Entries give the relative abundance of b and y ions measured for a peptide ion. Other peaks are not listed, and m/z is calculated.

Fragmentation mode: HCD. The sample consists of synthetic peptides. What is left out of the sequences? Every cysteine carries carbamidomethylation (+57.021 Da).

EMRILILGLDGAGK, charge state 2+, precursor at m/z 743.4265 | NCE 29
147.113 : 400 <y1>
204.134 : 900 <y2>
275.171 : 300 <y3>
332.193 : 1000 <y4>
417.191 : 100 <b3>
447.220 : 600 <y5>
617.325 : 400 <y7>
643.360 : 200 <b5>
678.905 : 700 <y13(2+)>
730.409 : 300 <y8>
756.444 : 400 <b6>
843.493 : 100 <y9>
869.528 : 400 <b7>
926.549 : 200 <b8>
956.578 : 100 <y10>
1039.633 : 400 <b9>
1069.662 : 100 <y11>
1154.660 : 700 <b10>
1211.682 : 200 <b11>
1282.719 : 400 <b12>
1339.740 : 200 <b13>

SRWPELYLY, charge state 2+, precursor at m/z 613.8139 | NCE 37
182.081 : 408 <y1>
244.140 : 122 <b2>
264.140 : 31 <b4(2+)>
295.165 : 204 <y2>
328.661 : 20 <b5(2+)>
385.203 : 41 <b6(2+)>
430.220 : 82 <b3>
466.735 : 20 <b7(2+)>
527.273 : 20 <b4>
656.315 : 653 <b5>
769.399 : 867 <b6>
932.462 : 1000 <b7>
1045.547 : 122 <b8>

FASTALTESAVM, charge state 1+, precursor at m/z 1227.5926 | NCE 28
306.145 : 247 <b3>
478.230 : 1000 <b5>
591.314 : 781 <b6>
692.361 : 685 <b7>
821.404 : 603 <b8>
908.436 : 479 <b9>
979.473 : 699 <b10>

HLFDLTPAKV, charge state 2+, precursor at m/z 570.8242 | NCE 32
118.086 : 10 <y1>
246.181 : 530 <y2>
251.150 : 1000 <b2>
317.218 : 90 <y3>
364.192 : 30 <b6(2+)>
398.219 : 110 <b3>
414.271 : 730 <y4>
512.285 : 30 <b9(2+)>
513.246 : 320 <b4>
515.319 : 100 <y5>
626.330 : 290 <b5>
628.403 : 90 <y6>
727.377 : 540 <b6>
743.430 : 80 <y7>
824.430 : 40 <b7>
890.498 : 500 <y8>
895.467 : 320 <b8>
1003.582 : 180 <y9>

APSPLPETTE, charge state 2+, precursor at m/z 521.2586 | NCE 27
148.060 : 1000 <y1>
169.097 : 120 <b2>
249.108 : 590 <y2>
256.129 : 200 <b3>
350.156 : 150 <y3>
353.182 : 90 <b4>
466.266 : 720 <b5>
479.198 : 30 <y4>
563.319 : 110 <b6>
576.251 : 890 <y5>
692.361 : 310 <b7>
786.388 : 40 <y7>
793.409 : 250 <b8>
894.457 : 210 <b9>

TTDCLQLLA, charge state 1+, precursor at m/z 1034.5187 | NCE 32
203.103 : 310 <b2>
318.130 : 420 <b3>
444.282 : 100 <y4>
478.160 : 920 <b4>
591.244 : 1000 <b5>
719.303 : 880 <b6>
832.387 : 700 <b7>

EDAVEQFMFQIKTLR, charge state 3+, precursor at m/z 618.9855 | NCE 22
245.077 : 70 <b2>
316.114 : 110 <b3>
379.748 : 20 <y6(2+)>
389.251 : 10 <y3>
415.182 : 40 <b4>
453.282 : 70 <y7(2+)>
517.346 : 10 <y4>
518.802 : 120 <y8(2+)>
544.225 : 20 <b5>
592.336 : 300 <y9(2+)>
656.366 : 390 <y10(2+)>
720.887 : 1000 <y11(2+)>
770.421 : 170 <y12(2+)>
805.940 : 150 <y13(2+)>
863.453 : 30 <y14(2+)>

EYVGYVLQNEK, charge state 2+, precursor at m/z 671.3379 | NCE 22
147.113 : 40 <y1>
276.155 : 40 <y2>
293.113 : 740 <b2>
365.708 : 10 <y6(2+)>
390.198 : 200 <y3>
392.182 : 210 <b3>
447.240 : 50 <y7(2+)>
449.203 : 80 <b4>
475.751 : 50 <y8(2+)>
518.257 : 310 <y4>
525.285 : 360 <y9(2+)>
606.817 : 40 <y10(2+)>
612.266 : 130 <b5>
631.341 : 770 <y5>
711.335 : 100 <b6>
730.409 : 780 <y6>
824.419 : 40 <b7>
893.473 : 240 <y7>
950.494 : 1000 <y8>
952.477 : 30 <b8>
1049.563 : 370 <y9>

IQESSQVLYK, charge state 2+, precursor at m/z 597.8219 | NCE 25
147.113 : 80 <y1>
242.150 : 850 <b2>
310.176 : 150 <y2>
371.193 : 150 <b3>
412.729 : 20 <y7(2+)>
423.260 : 110 <y3>
458.225 : 20 <b4>
522.329 : 50 <y4>
541.280 : 270 <y9(2+)>
650.387 : 30 <y5>
737.419 : 80 <y6>
772.384 : 20 <b7>
824.451 : 280 <y7>
885.468 : 20 <b8>
953.494 : 1000 <y8>
1081.552 : 70 <y9>

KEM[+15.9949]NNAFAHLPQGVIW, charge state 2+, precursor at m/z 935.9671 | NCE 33
205.097 : 430 <y1>
258.145 : 70 <b2>
318.181 : 490 <y2>
405.180 : 60 <b3>
474.271 : 40 <y4>
519.223 : 30 <b4>
530.237 : 680 <b9(2+)>
586.779 : 450 <b10(2+)>
602.330 : 40 <y5>
633.266 : 30 <b5>
635.306 : 50 <b11(2+)>
699.382 : 1000 <y6>
704.303 : 90 <b6>
727.846 : 690 <b13(2+)>
777.380 : 780 <b14(2+)>
812.466 : 140 <y7>
833.922 : 250 <b15(2+)>
851.372 : 130 <b7>
922.409 : 280 <b8>
949.525 : 60 <y8>
1020.562 : 40 <y9>
1059.468 : 320 <b9>
1167.631 : 30 <y10>
1172.552 : 780 <b10>

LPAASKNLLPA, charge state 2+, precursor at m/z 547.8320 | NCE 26
187.108 : 1000 <y2>
211.144 : 50 <b2>
282.181 : 20 <b3>
300.192 : 20 <y3>
353.218 : 20 <b4>
398.240 : 50 <b8(2+)>
440.250 : 10 <b5>
454.782 : 80 <b9(2+)>
491.290 : 210 <y10(2+)>
503.308 : 20 <b10(2+)>
568.345 : 20 <b6>
682.388 : 30 <b7>
742.446 : 20 <y7>
795.472 : 220 <b8>
813.483 : 30 <y8>
884.520 : 80 <y9>
908.556 : 750 <b9>
981.573 : 20 <y10>

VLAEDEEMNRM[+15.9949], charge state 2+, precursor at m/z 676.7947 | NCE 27
166.053 : 90 <y1>
213.160 : 1000 <b2>
284.197 : 310 <b3>
322.154 : 90 <y2>
413.239 : 90 <b4>
436.197 : 210 <y3>
470.679 : 20 <y7(2+)>
528.266 : 70 <b5>
535.200 : 40 <y8(2+)>
567.238 : 290 <y4>
570.718 : 180 <y9(2+)>
594.272 : 20 <b10(2+)>
627.260 : 150 <y10(2+)>
657.309 : 30 <b6>
696.280 : 290 <y5>
786.352 : 30 <b7>
825.323 : 250 <y6>
917.392 : 10 <b8>
940.350 : 510 <y7>
1069.392 : 400 <y8>
1140.430 : 980 <y9>
1187.536 : 30 <b10>
1253.514 : 60 <y10>

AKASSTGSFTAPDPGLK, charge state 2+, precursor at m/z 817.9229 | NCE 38
147.113 : 90 <y1>
200.139 : 110 <b2>
260.197 : 70 <y2>
271.176 : 50 <b3>
317.218 : 90 <y3>
358.208 : 20 <b4>
414.271 : 1000 <y4>
626.351 : 150 <y6>
697.388 : 40 <y7>
798.436 : 40 <y8>
938.458 : 20 <b10>
945.504 : 20 <y9>
1009.495 : 20 <b11>
1089.557 : 20 <y11>
1221.575 : 30 <b13>
1364.669 : 20 <y14>